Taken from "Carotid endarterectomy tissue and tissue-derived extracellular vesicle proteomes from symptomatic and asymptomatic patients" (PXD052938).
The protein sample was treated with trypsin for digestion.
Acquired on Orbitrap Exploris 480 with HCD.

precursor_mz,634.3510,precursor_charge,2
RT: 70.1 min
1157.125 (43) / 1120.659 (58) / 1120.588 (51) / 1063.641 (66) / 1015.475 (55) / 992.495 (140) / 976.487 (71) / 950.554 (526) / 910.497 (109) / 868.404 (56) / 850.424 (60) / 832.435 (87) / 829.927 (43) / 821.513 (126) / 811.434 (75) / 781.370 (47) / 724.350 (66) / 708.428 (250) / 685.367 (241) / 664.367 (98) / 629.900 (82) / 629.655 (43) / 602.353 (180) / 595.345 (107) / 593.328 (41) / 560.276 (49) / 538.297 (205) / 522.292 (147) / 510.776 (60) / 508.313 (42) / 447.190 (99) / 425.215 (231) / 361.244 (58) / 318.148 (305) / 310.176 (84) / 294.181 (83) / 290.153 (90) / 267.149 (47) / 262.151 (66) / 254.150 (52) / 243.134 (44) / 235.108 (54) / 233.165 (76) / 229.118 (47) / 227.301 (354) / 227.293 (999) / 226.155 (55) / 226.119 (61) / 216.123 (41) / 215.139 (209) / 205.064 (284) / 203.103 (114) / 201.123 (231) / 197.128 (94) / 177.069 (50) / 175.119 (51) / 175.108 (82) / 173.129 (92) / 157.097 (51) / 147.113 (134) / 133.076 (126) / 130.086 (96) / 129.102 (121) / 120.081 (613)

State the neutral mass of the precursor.
1266.687 Da, calculated as (m/z − 1.00728) × 2.

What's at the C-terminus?
It is lysine (K).

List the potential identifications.
1. M[+15.9949]GIEILSFTIK [99%]

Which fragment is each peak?
120.081 [imm(F)]; 129.102 [y1-H2O]; 130.086 [y1-NH3]; 147.113 [y1]; 177.069 [a2]; 205.064 [b2]; 254.150 [b3-CH4SO]; 290.153 [a3]; 318.148 [b3]; 361.244 [y3]; 447.190 [b4]; 508.313 [y4]; 560.276 [b5]; 595.345 [y5]; 602.353 [parent-CH4SO^2]; 708.428 [y6]; 821.513 [y7]; 950.554 [y8]; 1063.641 [y9]; 1120.659 [y10]
Probable co-eluting peptide: TTPPVLDSDGSFFLYSR (3+, m/z 634.65): 175.119 [y1]; 203.103 [b2]; 262.151 [y2]; 425.215 [y3]; 538.297 [y4]; 685.367 [y5]; 832.435 [y6]; 976.487 [y8]